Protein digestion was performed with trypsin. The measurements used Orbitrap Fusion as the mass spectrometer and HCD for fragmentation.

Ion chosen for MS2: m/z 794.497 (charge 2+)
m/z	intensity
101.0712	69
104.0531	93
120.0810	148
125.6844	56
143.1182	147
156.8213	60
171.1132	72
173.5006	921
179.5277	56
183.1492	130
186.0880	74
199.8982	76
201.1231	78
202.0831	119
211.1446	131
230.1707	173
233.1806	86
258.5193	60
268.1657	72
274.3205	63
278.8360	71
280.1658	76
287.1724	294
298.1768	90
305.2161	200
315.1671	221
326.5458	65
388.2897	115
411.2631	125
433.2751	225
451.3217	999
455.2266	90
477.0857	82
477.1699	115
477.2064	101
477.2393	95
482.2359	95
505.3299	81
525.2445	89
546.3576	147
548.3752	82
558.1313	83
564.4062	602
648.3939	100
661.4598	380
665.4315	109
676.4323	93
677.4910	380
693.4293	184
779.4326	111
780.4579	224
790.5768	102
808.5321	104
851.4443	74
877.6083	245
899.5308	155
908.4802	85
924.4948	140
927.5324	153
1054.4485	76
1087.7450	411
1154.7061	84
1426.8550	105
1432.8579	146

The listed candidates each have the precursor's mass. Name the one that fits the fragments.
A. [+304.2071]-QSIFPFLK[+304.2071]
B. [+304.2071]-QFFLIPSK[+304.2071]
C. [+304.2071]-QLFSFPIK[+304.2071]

Answer: C

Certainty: fairly high, 90%
Peak identities: 451.3217 (y1) | 564.4062 (y2) | 661.4598 (y3) | 433.2751 (b1) | 780.4579 (b4) | 305.2161 (intact tag) | 693.4293 (b3) | 899.5308 (a5) | 927.5324 (b5) | 120.0810 (immonium F) | 546.3576 (b2) | 665.4315 (a3) | 808.5321 (y4) | 101.0712 (immonium Q)